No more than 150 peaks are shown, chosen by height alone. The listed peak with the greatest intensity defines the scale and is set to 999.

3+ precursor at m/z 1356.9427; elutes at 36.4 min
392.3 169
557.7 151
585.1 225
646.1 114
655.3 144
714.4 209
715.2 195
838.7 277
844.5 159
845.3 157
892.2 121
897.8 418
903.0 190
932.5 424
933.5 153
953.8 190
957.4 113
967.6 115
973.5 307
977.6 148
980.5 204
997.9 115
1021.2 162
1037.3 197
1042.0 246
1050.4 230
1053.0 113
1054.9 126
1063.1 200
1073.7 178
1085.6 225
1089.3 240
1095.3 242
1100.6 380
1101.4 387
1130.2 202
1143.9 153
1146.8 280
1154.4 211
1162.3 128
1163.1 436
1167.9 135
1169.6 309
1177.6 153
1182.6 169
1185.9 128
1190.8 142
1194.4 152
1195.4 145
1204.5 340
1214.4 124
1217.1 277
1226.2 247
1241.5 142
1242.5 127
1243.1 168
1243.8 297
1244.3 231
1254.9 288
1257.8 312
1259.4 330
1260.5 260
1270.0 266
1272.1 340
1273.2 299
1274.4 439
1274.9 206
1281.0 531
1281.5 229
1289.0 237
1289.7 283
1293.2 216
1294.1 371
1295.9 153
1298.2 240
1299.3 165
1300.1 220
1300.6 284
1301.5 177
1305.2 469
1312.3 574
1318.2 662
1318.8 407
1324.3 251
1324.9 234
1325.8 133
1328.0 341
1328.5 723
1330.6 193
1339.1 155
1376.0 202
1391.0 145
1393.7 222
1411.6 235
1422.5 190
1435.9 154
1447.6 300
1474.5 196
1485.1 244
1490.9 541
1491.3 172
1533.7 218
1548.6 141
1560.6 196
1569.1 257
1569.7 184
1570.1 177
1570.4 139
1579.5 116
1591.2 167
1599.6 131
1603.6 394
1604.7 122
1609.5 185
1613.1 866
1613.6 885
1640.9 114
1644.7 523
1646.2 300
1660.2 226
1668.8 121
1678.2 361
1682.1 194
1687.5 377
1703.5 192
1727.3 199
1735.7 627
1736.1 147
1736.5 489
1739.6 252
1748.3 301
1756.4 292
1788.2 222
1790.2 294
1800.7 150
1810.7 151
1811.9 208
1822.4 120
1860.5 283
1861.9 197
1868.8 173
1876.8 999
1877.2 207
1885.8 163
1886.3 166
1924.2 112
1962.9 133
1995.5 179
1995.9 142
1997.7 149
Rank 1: LGKEESAESASSSGTGTTEGEKQQQQSGSTEEQDTFFGK isolated at M+1
Confidence: weak
Runners-up: LGKEESAESASSSGTGTTEGEKQQQ(deam)QSGSTEEQDTFFGK, very weak; LGKEESAESASSSGTGTTEGEKQ(deam)QQQSGSTEEQDTFFGK, very weak; LGKEESAESASSSGTGTTEGEKQQ(deam)QQSGSTEEQDTFFGK, very weak
Peaks accounted for under the best match:
- 714.4: y6
- 1100.6: y9
- 1560.6: y14
- 1101.4: y19(2+)
- 1130.2: y20(2+)
- 1194.4: y21(2+)
- 1295.9: y23(2+)
- 1324.3: y24(2+)
- 1533.7: y29(2+)
- 1569.1: y30(2+)
- 1613.1: y31(2+)
- 1756.4: y34(2+)
- 844.5: b8
- 1995.9: b21
- 1190.8: b24(2+)
- 1254.9: b25(2+)
- 1318.8: b26(2+)
- 1613.6: b32(2+)
- 1735.7: b34(2+)

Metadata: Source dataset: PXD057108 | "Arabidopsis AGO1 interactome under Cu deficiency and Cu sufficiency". Taxonomy: Arabidopsis thaliana. Sample details: strain: Col-0; material: seedlings; time: 12 days growth; extract: Strep-Tactin affinity purification of TST-AGO1 complexes. Protease used: trypsin. Tandem mass spectra were obtained on Orbitrap Fusion by means of CID fragmentation. Fragments were measured at unit resolution, so match them within 0.5 m/z.